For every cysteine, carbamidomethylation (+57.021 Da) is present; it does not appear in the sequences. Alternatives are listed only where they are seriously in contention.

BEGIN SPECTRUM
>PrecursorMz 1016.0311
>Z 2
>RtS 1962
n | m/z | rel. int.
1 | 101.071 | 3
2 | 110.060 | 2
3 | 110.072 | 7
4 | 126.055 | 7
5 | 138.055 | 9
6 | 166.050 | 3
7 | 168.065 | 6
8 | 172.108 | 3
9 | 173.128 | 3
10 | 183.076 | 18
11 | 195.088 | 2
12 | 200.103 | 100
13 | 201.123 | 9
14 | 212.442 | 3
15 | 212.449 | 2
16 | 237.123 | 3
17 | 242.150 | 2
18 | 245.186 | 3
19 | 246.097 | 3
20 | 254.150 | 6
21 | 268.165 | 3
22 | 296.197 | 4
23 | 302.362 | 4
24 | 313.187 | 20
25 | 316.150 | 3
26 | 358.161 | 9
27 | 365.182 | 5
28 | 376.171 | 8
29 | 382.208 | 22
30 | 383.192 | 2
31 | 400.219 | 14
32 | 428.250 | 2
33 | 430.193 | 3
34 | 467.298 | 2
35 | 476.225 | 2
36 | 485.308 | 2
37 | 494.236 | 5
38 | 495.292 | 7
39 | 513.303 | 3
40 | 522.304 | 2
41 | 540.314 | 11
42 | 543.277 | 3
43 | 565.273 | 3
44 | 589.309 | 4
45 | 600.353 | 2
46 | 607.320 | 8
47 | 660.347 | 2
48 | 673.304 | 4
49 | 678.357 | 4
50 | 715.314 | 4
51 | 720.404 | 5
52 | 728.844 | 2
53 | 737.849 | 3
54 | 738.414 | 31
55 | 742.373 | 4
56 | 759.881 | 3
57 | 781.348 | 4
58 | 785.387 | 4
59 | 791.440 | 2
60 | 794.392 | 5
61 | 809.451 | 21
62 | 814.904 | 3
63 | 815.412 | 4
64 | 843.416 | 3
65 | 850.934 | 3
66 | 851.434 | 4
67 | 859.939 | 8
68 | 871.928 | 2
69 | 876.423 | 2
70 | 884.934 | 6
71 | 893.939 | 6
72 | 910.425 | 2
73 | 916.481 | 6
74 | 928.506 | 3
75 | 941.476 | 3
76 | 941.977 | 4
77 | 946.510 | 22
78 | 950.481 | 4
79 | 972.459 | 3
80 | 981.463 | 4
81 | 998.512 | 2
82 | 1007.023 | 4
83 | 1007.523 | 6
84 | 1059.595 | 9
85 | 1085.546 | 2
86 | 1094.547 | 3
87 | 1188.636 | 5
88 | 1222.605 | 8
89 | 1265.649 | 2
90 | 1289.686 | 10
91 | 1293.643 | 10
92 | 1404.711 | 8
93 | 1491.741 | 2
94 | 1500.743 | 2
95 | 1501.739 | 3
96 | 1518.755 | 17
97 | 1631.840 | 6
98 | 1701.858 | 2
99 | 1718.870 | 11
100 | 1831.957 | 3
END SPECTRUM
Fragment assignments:
245.186 y2 +IL
540.314 y5 +HGT
738.414 y7 +PT
809.451 y8 +A
946.510 y9 +H
1059.595 y10 +I
1188.636 y11 +E
1289.686 y12 +T
1404.711 y13 +D
1518.755 y14 +N
759.881 y14^2
1631.840 y15 +L
1718.870 y16 +S
859.939 y16^2
1831.957 y17 +I
916.481 y17^2
200.103 b2 +AQ
313.187 b3 +I
400.219 b4 +S
513.303 b5 +L
742.373 b7 +ND
843.416 b8 +T
972.459 b9 +E
1085.546 b10 +I
1222.605 b11 +H
1293.643 b12 +A
1491.741 b14 +PT
814.904 b15^2 +H
893.939 b17^2 +GT
950.481 b18^2 +I
522.304 y5-H2O
720.404 y7-H2O
791.440 y8-H2O
928.506 y9-H2O
1500.743 y14-H2O
1501.739 y14-NH3
1701.858 y16-NH3
850.934 y16-H2O^2
183.076 b2-NH3
382.208 b4-H2O
383.192 b4-NH3
495.292 b5-H2O
884.934 b17-H2O^2
941.476 b18-H2O^2
941.977 b18-NH3^2
172.108 a2
485.308 a5
1265.649 a12
1007.023 precursor-H2O^2
1007.523 precursor-NH3^2
173.128 IS-CO internal
195.088 HG internal
201.123 IS internal
242.150 QI internal
428.250 ISLN internal
430.193 SLND internal
494.236 PTHGT internal
607.320 PTHGTI internal
101.071 Q immonium
110.072 H immonium
815.412 b15^2 13C
851.434 y16-H2O^2 13C
Best hit: AQISLNDTEIHAPTHGTIL - 99%
Mods: none | Calculated monoisotopic mass: 2030.0433 Da | Matched intensity: 78% | Bond coverage: 15 of 18 | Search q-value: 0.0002 | Observed mass: 2030.048 Da | Residues whose order the peaks leave open: A1-Q2, P13-T14, G16-T17

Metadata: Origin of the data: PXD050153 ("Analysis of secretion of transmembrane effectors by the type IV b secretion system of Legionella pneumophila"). Species of origin: Legionella pneumophila. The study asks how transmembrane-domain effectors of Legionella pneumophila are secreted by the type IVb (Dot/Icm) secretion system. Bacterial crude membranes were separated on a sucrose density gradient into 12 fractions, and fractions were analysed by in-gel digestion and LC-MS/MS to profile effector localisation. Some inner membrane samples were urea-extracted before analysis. Proteins were subjected to digestion with trypsin. The peptide ions were fragmented by HCD; the mass spectrometer was Q Exactive.